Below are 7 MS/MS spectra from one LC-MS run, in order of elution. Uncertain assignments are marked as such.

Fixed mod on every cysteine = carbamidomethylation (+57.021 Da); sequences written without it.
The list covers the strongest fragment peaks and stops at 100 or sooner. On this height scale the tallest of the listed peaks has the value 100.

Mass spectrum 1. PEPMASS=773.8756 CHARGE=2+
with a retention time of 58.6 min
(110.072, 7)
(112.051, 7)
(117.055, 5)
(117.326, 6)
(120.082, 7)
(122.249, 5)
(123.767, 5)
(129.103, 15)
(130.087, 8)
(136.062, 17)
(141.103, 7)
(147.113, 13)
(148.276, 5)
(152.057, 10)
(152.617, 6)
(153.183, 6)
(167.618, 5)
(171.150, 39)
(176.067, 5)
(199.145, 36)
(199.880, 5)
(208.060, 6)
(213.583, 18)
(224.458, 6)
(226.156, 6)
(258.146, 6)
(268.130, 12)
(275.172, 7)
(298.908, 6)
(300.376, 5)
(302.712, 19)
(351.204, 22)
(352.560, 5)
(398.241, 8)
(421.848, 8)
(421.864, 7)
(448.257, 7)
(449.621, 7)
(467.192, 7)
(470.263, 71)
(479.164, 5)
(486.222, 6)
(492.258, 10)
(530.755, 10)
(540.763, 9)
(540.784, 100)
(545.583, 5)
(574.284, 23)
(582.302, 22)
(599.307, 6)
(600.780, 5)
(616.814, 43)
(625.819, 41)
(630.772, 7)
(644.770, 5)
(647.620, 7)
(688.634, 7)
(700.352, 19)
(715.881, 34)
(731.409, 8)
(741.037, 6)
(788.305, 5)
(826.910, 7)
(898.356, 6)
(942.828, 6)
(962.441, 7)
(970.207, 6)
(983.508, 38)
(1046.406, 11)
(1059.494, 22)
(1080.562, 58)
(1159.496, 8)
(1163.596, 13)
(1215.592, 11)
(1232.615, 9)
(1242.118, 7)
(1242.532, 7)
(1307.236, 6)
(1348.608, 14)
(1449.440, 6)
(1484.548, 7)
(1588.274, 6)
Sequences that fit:
1. VVST[Phospho]PPSVTEPPEK [0.98]
Error: +2.5 ppm
Intensity explained: 47%
Bond coverage: 7 of 13
Protein's organism: Homo sapiens
Assigned peaks: 129.103 = y(1)-18, 130.087 = y(1)-17, 147.113 = y(1), 171.150 = a(2), 199.145 = b(2), 258.146 = y(2)-18, 467.192 = b(4), 470.263 = y(4), 492.258 = y(9)^2, 540.784 = y(10)^2, 582.302 = y(11)-98^2, 599.307 = y(5), 625.819 = y(12)-98^2, 700.352 = y(6), 983.508 = y(9), 1080.562 = y(10), 1163.596 = y(11)-98, 1348.608 = y(12)

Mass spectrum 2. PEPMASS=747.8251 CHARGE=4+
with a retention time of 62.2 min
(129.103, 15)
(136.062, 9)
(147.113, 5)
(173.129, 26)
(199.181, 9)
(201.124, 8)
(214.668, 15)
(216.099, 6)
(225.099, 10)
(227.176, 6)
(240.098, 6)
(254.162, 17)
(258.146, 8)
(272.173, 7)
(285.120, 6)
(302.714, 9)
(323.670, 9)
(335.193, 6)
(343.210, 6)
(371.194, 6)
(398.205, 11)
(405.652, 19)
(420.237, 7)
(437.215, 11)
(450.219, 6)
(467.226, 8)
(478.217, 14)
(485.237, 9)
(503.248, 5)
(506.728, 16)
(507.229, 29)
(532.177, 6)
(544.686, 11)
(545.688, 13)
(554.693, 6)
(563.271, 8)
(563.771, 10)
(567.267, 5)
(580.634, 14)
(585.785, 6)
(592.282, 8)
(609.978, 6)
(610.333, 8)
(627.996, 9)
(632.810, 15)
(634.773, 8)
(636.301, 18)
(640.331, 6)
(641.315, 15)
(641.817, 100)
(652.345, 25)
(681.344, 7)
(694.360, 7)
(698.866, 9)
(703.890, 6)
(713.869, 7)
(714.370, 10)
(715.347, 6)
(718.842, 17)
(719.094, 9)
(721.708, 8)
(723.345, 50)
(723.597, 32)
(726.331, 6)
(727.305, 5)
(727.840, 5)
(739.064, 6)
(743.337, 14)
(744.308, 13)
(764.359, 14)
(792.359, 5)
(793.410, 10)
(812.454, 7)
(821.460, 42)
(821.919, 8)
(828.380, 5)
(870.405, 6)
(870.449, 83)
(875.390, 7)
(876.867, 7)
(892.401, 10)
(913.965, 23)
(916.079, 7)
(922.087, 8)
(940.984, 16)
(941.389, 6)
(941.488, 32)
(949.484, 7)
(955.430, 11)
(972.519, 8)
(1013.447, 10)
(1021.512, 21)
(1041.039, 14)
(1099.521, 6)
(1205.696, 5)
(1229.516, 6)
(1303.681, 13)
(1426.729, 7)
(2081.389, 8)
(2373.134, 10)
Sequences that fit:
1. RPPS[Phospho]PEPS[Phospho]TKVSEEAESQQQWDTSK [0.40]
2. RPPS[Phospho]PEPSTKVS[Phospho]EEAESQQQWDTSK [0.30]
3. RPPS[Phospho]PEPST[Phospho]KVSEEAESQQQWDTSK [0.20]
Localization is not certain.
Protein's organism: Homo sapiens
Assigned peaks, assuming the first: 129.103 = y(1)-18, 147.113 = y(1), 254.162 = b(2), 323.670 = b(6)-98^2, 335.193 = y(3), 420.237 = b(4)-98, 450.219 = y(4), 636.301 = y(5), 727.840 = b(13)-98^2, 744.308 = b(6), 764.359 = y(6), 792.359 = b(14)-98^2, 875.390 = y(7)-17, 876.867 = b(15)^2, 941.389 = b(16)^2

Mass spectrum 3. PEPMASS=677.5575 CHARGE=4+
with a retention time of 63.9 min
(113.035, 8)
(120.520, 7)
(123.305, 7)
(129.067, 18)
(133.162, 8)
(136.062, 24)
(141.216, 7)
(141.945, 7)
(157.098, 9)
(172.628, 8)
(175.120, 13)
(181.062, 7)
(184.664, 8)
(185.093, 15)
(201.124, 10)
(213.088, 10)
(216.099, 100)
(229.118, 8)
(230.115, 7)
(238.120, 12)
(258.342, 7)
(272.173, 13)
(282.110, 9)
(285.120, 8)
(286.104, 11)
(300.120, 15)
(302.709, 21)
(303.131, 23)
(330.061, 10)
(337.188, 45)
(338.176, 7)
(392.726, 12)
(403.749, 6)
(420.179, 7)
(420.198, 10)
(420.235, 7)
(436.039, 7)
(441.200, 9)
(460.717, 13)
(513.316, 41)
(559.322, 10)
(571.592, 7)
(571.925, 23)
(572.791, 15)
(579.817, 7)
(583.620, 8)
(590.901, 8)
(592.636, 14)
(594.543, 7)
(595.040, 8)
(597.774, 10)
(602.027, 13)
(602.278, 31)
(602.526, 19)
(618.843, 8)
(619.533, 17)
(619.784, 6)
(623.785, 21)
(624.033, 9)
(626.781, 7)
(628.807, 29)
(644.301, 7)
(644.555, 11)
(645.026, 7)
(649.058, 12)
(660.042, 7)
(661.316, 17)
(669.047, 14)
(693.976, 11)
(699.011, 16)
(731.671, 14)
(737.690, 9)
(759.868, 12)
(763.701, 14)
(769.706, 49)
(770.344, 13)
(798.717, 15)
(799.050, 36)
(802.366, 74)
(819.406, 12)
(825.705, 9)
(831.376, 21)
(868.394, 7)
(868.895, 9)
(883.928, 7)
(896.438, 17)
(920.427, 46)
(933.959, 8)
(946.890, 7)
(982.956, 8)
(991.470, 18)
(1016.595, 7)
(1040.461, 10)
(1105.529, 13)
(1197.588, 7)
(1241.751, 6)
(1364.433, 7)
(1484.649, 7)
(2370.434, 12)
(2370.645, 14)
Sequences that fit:
1. TNSPDLDTQS[Phospho]LSHSSGTDRDPLQR [0.45]
2. TNSPDLDTQSLS[Phospho]HSSGTDRDPLQR [0.35]
3. TNSPDLDTQSLSHS[Phospho]SGTDRDPLQR [0.05]
Localization is not certain.
Protein's organism: Homo sapiens
Assigned peaks, assuming the first: 175.120 = y(1), 216.099 = b(2), 282.110 = int SPD-18, 285.120 = b(3)-18, 286.104 = b(3)-17, 300.120 = int SPD, 303.131 = b(3), 392.726 = y(6)^2, 441.200 = int PDLD, 513.316 = y(4), 572.791 = y(10)^2, 602.027 = y(21)^4, 602.278 = y(21)^4 13C, 602.526 = y(21)^4 13C2, 623.785 = y(22)^4, 624.033 = y(22)^4 13C, 693.976 = y(18)^3, 731.671 = y(19)^3, 802.366 = y(21)^3, 819.406 = y(15)-98^2, 831.376 = y(22)^3, 868.394 = y(15)^2, 868.895 = y(15)^2 13C, 933.959 = y(17)-98^2, 982.956 = y(17)^2, 991.470 = y(18)-98^2, 1040.461 = y(18)^2, 1105.529 = y(20)-98^2

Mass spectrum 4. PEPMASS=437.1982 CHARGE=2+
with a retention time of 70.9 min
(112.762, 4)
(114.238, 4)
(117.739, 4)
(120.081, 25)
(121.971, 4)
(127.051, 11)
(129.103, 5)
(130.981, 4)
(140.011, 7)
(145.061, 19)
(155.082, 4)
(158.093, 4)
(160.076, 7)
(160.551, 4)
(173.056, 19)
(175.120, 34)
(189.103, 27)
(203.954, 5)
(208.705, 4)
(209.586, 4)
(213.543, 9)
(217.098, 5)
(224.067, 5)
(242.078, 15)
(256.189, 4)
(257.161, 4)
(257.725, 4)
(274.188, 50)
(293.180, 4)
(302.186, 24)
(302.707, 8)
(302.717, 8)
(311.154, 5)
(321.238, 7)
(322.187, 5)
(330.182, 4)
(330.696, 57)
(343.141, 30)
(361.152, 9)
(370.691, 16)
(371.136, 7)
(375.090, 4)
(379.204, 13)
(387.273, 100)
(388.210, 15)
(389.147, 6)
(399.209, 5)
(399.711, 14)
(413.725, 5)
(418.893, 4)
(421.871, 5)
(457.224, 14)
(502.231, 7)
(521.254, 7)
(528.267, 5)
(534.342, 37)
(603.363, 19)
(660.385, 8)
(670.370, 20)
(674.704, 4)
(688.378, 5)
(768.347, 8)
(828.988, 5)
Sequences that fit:
1. DGS[Phospho]FLVR [0.95]
Error: +2.9 ppm
Intensity explained: 56%
Bond coverage: 5 of 6
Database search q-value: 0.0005
Assigned peaks: 120.081 = Imm-F, 145.061 = a(2), 158.093 = y(1)-17, 173.056 = b(2), 175.120 = y(1), 242.078 = b(3)-98, 257.161 = y(2)-17, 274.188 = y(2), 302.186 = y(5)-98^2, 330.696 = y(6)-98^2, 387.273 = y(3), 388.210 = p-98^2, 389.147 = b(4)-98, 502.231 = b(5)-98, 534.342 = y(4), 603.363 = y(5)-98, 660.385 = y(6)-98

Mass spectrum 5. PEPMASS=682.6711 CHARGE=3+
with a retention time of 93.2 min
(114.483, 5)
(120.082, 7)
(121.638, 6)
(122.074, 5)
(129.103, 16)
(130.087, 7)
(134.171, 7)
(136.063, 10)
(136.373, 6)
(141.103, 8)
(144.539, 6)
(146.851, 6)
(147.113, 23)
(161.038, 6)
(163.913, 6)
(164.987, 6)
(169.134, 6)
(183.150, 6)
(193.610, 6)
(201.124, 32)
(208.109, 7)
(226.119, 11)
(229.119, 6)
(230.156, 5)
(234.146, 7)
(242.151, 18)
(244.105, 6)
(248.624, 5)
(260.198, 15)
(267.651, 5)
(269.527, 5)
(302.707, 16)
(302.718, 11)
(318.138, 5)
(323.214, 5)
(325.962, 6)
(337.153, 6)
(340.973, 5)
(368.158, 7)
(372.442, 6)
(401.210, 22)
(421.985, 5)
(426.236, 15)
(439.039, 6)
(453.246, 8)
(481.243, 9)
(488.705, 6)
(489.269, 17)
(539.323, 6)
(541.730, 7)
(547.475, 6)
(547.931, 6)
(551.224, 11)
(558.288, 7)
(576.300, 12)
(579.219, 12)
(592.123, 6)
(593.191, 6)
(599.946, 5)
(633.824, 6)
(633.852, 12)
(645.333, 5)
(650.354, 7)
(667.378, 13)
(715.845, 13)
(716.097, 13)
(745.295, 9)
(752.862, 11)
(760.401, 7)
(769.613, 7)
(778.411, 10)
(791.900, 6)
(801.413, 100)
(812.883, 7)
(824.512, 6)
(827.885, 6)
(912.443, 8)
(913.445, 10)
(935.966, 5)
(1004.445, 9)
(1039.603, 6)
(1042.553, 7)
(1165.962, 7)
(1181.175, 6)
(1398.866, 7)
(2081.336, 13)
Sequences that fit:
1. SNS[Phospho]PLPSIQLQPQSPSASK [0.65]
2. S[Phospho]NSPLPSIQLQPQSPSASK [0.30]
Localization is not certain.
Protein's organism: Homo sapiens
Assigned peaks, assuming the first: 129.103 = y(1)-18, 130.087 = y(1)-17, 147.113 = y(1), 234.146 = y(2), 368.158 = b(4)-98, 401.210 = y(8)^2, 426.236 = int PSIQ, 481.243 = b(5)-98, 489.269 = y(5), 539.323 = int PSIQL, 551.224 = a(5), 558.288 = y(6)-18, 576.300 = y(6), 579.219 = b(5), 667.378 = int PSIQLQ, 745.295 = b(7)-18, 778.411 = b(8)-98, 801.413 = y(8), 912.443 = y(9)-17, 1004.445 = b(9), 1042.553 = y(10)

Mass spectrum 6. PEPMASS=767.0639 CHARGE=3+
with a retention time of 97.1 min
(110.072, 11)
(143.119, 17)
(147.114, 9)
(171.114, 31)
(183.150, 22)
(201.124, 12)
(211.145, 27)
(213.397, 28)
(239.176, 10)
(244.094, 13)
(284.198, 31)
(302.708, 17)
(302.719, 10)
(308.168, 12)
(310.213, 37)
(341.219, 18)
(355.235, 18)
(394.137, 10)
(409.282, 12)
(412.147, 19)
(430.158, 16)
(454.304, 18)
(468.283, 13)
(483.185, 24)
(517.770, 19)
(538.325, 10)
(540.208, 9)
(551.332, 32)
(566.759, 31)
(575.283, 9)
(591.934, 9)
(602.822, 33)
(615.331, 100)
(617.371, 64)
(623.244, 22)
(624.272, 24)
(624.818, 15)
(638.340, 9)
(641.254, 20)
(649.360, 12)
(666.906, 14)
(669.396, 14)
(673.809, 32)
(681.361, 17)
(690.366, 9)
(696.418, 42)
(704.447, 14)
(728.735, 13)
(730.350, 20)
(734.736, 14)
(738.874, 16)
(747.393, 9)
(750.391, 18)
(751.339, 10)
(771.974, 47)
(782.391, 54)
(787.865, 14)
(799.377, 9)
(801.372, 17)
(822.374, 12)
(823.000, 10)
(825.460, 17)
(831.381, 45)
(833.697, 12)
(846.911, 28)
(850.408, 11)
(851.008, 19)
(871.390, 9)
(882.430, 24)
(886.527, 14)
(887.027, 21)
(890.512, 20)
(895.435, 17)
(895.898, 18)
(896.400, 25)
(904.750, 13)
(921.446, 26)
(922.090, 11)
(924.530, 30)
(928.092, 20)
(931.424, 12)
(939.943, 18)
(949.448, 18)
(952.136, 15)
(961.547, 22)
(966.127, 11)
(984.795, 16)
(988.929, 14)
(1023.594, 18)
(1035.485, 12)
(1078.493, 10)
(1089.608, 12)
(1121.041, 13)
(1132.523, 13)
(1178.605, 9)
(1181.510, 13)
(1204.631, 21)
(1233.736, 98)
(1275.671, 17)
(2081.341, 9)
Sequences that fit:
1. S[Phospho]SSGEAGTPLVPIVVEPARPGAK [0.55]
2. SS[Phospho]SGEAGTPLVPIVVEPARPGAK [0.25]
3. SSS[Phospho]GEAGTPLVPIVVEPARPGAK [0.15]
Localization is not certain.
Protein's organism: Homo sapiens
Assigned peaks, assuming the first: 147.114 = y(1), 201.124 = y(2)-17, 244.094 = b(3)-98, 310.213 = int PLV, 409.282 = int VPIV, 430.158 = b(5)-98, 538.325 = int PIVVE, 617.371 = y(12)^2, 666.906 = y(13)^2, 696.418 = y(7), 771.974 = y(15)^2, 825.460 = y(8), 851.008 = y(17)^2, 886.527 = y(18)^2, 887.027 = y(18)^2 13C, 924.530 = y(9), 1023.594 = y(10), 1178.605 = b(13)-98, 1233.736 = y(12)

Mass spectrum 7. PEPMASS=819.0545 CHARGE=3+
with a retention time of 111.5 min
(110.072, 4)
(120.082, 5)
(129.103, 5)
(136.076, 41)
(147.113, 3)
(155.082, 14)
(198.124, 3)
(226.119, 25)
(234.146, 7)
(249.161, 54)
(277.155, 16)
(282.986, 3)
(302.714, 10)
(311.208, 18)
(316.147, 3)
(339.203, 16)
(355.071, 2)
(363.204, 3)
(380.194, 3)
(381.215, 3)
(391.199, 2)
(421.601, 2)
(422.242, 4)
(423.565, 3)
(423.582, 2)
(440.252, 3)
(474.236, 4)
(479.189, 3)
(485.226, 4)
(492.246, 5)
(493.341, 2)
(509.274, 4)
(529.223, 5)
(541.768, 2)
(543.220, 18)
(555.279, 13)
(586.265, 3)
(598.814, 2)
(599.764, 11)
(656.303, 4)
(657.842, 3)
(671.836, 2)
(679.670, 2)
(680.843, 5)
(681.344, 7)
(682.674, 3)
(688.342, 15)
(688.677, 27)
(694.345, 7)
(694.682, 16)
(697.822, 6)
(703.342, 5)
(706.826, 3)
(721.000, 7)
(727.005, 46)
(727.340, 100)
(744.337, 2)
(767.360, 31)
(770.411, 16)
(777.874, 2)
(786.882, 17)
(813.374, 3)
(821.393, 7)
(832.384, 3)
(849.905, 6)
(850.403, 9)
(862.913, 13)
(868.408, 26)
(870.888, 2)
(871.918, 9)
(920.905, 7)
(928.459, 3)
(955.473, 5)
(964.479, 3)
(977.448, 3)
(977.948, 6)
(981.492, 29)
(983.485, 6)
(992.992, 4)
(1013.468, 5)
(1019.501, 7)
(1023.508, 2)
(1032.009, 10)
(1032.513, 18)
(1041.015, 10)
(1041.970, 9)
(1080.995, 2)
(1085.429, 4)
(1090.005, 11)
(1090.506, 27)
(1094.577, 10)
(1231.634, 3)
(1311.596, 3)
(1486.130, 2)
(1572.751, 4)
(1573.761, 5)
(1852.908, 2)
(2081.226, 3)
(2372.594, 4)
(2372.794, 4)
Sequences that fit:
1. YLPGAITS[Phospho]PDEHILTPDSSFSK [0.98]
Error: +2.5 ppm
Intensity explained: 62%
Bond coverage: 14 of 21
Protein's organism: Homo sapiens
Assigned peaks: 110.072 = Imm-H, 120.082 = Imm-F, 129.103 = y(1)-18, 136.076 = Imm-Y, 147.113 = y(1), 226.119 = int PGA, 234.146 = y(2), 249.161 = a(2), 277.155 = b(2), 339.203 = int LPGA, 363.204 = y(3)-18, 380.194 = int EHI, 381.215 = y(3), 440.252 = int PGAIT, 479.189 = int ITS[Phospho]P, 555.279 = y(5), 671.836 = y(12)-18^2, 680.843 = y(12)^2, 681.344 = y(12)^2 13C, 727.005 = y(20)^3, 727.340 = y(20)^3 13C, 767.360 = y(7), 777.874 = y(14)-18^2, 786.882 = y(14)^2, 813.374 = p-17^3, 821.393 = y(15)-98^2, 850.403 = y(8)-18, 868.408 = y(8), 871.918 = y(16)-98^2, 920.905 = y(16)^2, 928.459 = y(17)-98^2, 977.448 = y(17)^2, 977.948 = y(17)^2 13C, 981.492 = y(9), 1041.015 = y(20)-98^2, 1080.995 = y(20)-18^2, 1090.005 = y(20)^2, 1090.506 = y(20)^2 13C, 1094.577 = y(10), 1231.634 = y(11), 1572.751 = y(14), 1573.761 = y(14) 13C

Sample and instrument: The sample was sourced from Homo sapiens. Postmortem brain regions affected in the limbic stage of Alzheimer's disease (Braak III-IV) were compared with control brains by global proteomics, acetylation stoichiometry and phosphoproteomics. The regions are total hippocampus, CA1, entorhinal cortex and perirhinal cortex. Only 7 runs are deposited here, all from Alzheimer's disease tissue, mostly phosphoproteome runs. Sample details: material: brain tissue, perirhinal cortex; clinical group: Alzheimer's disease (Braak stage III-IV); extract: Fe(III)-IMAC phosphopeptide enrichment. Proteins were proteolysed with trypsin. For these measurements the instrument was Q Exactive HF and fragmentation was done by HCD.